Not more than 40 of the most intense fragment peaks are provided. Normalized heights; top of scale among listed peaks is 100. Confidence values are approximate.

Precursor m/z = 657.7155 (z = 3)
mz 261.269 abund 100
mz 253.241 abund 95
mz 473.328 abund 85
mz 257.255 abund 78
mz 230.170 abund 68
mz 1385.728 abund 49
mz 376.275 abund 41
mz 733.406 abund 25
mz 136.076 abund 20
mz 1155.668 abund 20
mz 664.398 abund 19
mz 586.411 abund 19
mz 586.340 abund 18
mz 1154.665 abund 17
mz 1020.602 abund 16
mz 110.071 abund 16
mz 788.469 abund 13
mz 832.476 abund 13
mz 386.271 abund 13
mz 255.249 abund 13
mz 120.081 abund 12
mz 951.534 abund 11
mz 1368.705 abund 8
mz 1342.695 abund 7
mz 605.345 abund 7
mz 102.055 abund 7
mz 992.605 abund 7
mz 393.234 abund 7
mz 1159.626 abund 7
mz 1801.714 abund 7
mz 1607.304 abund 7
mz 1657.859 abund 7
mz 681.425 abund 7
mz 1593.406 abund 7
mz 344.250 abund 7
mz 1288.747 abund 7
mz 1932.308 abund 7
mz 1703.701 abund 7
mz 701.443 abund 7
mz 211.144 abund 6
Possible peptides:
1) [TMT6plex]-RPPTPLEYSDLPK[TMT6plex] | confident, 99%
Formula: C85[13C]8H149N19[15N]2O25 | Calculated monoisotopic mass: 1970.1243 Da | Precursor error: +0.2 ppm | Intensity explained: 44% | Cleavages seen: 8 of 12 | Protein: SUMO-activating enzyme subunit (MGAL_10B038959, A0A8B6ET84) | Protein positions: 280-292 | Organism: Mytilus galloprovincialis | Residues whose order the peaks leave open: P2-T4, P5-E7
Assignments:
m/z 102.06: E immonium
m/z 136.08: Y immonium
m/z 230.17: tag ion
m/z 376.28: y1
m/z 386.27: b1
m/z 473.33: y2
m/z 586.41: y3
m/z 664.40: b4-NH3
m/z 681.43: b4
m/z 701.44: y4
m/z 788.47: y5
m/z 951.53: y6
m/z 992.61: a7
m/z 1020.60: b7
m/z 1368.71: b10-NH3
m/z 1385.73: b10

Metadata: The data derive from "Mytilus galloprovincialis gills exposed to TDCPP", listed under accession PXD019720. Sample from Mytilus galloprovincialis. Sample details: run type: fraction series; material: gills; mixed conditions: control, solvent control (acetone) and TDCPP 10 µg/L at 7 and 28 days; extract: high pH reversed-phase peptide fraction; fraction: fraction 5. The protease here was trypsin. Which instrument? LTQ Orbitrap Elite.